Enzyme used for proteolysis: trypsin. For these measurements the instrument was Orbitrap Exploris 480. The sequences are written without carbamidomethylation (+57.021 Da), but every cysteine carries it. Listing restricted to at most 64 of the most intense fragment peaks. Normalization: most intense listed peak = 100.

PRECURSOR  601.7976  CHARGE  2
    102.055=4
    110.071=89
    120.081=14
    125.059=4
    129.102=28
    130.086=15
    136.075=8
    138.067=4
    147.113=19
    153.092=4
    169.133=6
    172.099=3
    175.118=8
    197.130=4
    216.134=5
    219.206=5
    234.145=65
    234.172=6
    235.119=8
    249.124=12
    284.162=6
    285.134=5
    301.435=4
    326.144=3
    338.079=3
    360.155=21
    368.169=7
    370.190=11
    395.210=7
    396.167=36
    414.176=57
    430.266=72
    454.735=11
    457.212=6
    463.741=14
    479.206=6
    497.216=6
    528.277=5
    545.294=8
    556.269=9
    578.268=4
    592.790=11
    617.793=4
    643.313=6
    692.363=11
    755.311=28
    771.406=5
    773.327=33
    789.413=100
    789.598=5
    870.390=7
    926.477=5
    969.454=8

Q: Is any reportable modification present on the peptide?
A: Negative.

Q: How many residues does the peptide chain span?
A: Residue count: 10.

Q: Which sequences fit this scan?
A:
#1 EFHPFDPVSK 0.99

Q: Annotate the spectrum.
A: 102.055 is a1, 110.071 is immonium H, 120.081 is immonium F, 129.102 is y1-H2O, 130.086 is y1-NH3, 147.113 is y1, 169.133 is int(PV-CO), 197.130 is int(PV), 216.134 is y2-H2O, 234.145 is y2, 235.119 is int(HP), 249.124 is a2, 284.162 is int(PVS), 285.134 is int(FH), 360.155 is int(PFD), 395.210 is y7++, 396.167 is b3-H2O, 414.176 is b3, 430.266 is y4, 454.735 is y8-H2O++, 457.212 is int(PFDP), 463.741 is y8++, 497.216 is int(HPFD), 545.294 is y5, 592.790 is parent-H2O++, 643.313 is int(PFDPVS), 692.363 is y6, 755.311 is b6-H2O, 771.406 is y7-H2O, 773.327 is b6, 789.413 is y7, 870.390 is b7, 926.477 is y8, 969.454 is b8

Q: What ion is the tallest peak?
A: The ion at m/z 789.413 is y7, corresponding to the last 7 residues (PFDPVSK), charge 1+.

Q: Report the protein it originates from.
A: Plasma membrane ATPase 1 (PMA1, P05030), residues 447 to 456 (not unique: other genes encoding it, 1).